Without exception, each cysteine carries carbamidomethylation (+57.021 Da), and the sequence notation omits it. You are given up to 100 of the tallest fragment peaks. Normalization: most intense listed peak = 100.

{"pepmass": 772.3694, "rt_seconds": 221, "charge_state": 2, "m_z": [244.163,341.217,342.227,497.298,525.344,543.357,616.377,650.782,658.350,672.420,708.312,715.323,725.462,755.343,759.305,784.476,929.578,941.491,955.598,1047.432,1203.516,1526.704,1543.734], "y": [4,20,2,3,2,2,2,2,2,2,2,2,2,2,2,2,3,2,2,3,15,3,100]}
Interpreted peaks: 244.163: y2 +PK, 341.217: y3 +P, 759.305: b7, 1203.516: b11, 650.782: b12^2 +P
Proposed peptide: RGNVCGDSKNDPPK
Est. probability: 0.60

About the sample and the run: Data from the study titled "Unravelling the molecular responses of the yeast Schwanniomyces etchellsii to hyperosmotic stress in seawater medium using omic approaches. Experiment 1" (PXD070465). Recorded for this sample: organism: Schwanniomyces etchellsii; strain: CECT 11406; material: yeast cells. Digest: trypsin. The instrument in this experiment was TripleTOF 6600+.